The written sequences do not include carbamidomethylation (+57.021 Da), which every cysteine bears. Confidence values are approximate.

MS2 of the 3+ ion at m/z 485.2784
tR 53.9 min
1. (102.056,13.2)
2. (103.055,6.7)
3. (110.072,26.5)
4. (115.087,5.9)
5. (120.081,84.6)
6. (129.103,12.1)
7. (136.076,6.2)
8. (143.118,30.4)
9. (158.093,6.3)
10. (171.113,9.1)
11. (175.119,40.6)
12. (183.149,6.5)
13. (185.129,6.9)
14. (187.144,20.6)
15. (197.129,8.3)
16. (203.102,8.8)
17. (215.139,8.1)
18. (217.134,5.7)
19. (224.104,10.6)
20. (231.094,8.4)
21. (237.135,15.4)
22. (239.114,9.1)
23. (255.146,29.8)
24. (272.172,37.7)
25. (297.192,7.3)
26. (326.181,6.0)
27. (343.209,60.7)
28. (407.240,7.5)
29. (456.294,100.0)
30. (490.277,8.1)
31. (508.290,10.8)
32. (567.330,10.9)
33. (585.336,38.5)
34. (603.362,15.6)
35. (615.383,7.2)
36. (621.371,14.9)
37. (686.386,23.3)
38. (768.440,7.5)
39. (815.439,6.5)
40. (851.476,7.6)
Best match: GIVHTLFTEIAPR - 99%
Modified residues: none
Monoisotopic mass: 1452.8089 Da
Explained intensity: 89%
Bond coverage: 10 of 12
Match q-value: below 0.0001
Organism: Streptomyces peucetius
Measured neutral mass: 1452.813 Da
Order not fixed by the main ion series: G1-I2, V3-H4
Annotation: 175.119 [y1], 272.172 [y2], 343.209 [y3], 456.294 [y4], 585.336 [y5], 686.386 [y6], 171.113 [b2], 407.240 [b4], 508.290 [b5], 621.371 [b6], 768.440 [b7], 158.093 [y1-NH3], 255.146 [y2-NH3], 326.181 [y3-NH3], 567.330 [y5-H2O], 815.439 [y7-H2O], 490.277 [b5-H2O], 603.362 [b6-H2O], 851.476 [b8-H2O], 143.118 [a2], 185.129 [internal-IA], 187.144 [internal-TL-CO], 197.129 [internal-TL-H2O], 215.139 [internal-TL], 237.135 [internal-VH], 239.114 [internal-HT], 102.056 [Imm-E], 110.072 [Imm-H], 120.081 [Imm-F]

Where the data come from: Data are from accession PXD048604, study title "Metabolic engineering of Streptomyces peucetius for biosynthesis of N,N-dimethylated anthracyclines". The origin of the sample is Streptomyces peucetius subsp. caesius. The proteins underwent trypsin digestion. Instrument and fragmentation method: Q Exactive HF, HCD.